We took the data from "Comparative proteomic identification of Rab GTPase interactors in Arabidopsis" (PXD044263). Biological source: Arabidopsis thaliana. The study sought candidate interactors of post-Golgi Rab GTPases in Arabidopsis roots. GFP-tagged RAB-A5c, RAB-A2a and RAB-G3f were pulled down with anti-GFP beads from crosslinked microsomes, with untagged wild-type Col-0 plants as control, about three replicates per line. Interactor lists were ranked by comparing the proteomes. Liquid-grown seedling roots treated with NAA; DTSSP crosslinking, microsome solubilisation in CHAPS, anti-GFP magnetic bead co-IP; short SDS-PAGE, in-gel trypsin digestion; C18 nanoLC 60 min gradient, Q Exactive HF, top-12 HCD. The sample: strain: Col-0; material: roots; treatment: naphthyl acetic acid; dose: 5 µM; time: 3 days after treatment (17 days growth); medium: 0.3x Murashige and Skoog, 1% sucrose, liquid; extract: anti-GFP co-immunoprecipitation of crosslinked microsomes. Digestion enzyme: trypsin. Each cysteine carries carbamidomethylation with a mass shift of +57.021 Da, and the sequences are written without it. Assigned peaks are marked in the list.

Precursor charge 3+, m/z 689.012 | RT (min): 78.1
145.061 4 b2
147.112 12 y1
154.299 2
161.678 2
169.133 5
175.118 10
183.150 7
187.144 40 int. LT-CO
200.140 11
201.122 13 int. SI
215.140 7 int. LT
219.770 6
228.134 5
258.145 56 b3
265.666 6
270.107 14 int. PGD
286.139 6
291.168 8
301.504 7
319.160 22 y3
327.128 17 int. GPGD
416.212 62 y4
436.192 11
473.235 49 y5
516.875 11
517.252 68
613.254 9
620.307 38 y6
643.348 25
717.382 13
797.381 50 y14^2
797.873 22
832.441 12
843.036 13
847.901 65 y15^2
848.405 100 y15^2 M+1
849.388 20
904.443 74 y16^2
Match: SGLLTCCIRPSSIFGPGDK
Estimated confidence: very high, 99%
Modified residues: only the fixed ones; Elemental formula: C88H145N25O28S2; Theoretical neutral mass: 2064.0132 Da; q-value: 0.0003; Order taken from the database: S1-G2, C6-I13, G17-D18